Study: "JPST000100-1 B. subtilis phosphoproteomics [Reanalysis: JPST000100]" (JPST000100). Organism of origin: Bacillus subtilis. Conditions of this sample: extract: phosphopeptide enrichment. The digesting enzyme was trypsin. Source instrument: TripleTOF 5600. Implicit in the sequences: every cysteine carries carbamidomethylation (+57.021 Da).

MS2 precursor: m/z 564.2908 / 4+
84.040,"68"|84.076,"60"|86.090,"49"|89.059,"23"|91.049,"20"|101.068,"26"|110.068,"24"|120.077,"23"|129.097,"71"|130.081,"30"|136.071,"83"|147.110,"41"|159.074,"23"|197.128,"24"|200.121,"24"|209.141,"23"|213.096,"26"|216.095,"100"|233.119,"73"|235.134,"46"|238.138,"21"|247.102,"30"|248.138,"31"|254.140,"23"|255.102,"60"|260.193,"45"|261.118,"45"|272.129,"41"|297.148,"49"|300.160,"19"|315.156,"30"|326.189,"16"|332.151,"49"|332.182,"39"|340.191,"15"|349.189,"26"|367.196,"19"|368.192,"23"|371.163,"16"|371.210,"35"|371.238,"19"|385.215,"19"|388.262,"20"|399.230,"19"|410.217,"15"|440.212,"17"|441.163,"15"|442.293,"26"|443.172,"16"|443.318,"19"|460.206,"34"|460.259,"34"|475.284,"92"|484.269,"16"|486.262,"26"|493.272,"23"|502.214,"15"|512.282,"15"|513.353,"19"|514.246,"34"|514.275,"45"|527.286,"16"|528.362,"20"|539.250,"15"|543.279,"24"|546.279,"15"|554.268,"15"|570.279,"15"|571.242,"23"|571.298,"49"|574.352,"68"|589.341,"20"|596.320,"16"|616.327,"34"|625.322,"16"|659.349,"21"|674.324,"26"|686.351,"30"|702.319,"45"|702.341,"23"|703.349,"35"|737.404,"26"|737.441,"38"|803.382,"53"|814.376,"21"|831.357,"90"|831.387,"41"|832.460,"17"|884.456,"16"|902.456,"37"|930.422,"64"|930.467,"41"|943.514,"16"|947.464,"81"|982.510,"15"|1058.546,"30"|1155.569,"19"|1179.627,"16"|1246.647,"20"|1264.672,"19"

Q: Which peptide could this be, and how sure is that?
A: {"DRLEGMEVKPYAQYVSQIK": "firm, 99%"}

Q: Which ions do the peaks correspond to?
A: {"y1": 147.11, "b2-NH3": 255.10, "y2": 260.19, "b2": 272.13, "b3-NH3": 368.19, "b3": 385.22, "b11(3+)": 440.21, "y4": 475.28, "y5": 574.35, "a6": 674.32, "b6": 702.32, "b18(3+)": 703.35, "y6": 737.40, "b7": 831.36, "b8": 930.42, "b10": 1155.57}

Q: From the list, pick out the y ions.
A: y1, y2, y4, y5 and y6.